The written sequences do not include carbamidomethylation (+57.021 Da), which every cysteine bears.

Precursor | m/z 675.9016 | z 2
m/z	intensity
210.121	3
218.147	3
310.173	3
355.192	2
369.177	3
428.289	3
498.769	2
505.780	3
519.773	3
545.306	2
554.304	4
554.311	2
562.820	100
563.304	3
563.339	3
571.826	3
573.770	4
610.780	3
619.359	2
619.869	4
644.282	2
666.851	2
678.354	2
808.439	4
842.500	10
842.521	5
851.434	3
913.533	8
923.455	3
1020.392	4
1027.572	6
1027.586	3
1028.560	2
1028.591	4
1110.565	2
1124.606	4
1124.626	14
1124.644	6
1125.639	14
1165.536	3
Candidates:
- LLPNAPVEEIKK	very likely
Formula: C62H107N15O18; Monoisotopic mass: 1349.7919 Da; Precursor error: -2.4 ppm; Cleavages seen: 5 of 11; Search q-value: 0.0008; Protein's organism: Candidatus Lokiarchaeum; Order not fixed by the main ion series: P6-K12
Fragment assignments: y7 at 842.500, y8 at 913.533, y9 at 1027.572, y10 at 1124.626, y10^2 at 562.820, y11^2 at 619.359, y9-17^2 at 505.780, y10-17^2 at 554.304

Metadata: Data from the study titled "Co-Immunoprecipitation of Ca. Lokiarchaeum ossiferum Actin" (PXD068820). Species sampled: Candidatus Lokiarchaeum ossiferum. Mild formaldehyde crosslinking, detergent lysis, anti-Lokiactin or IgG magnetic-bead IP; on-bead LysC/trypsin digestion, C18 StageTips; nanoLC (Aurora C18, 60 min gradient) on timsTOF HT in DDA-PASEF mode; FragPipe label-free quantification. Experimental condition: material: formaldehyde-crosslinked cell lysate; treatment: IgG beads (control); extract: immunoprecipitation, on-bead digest. Digestion enzyme: trypsin. Tandem mass spectra were obtained on timsTOF HT.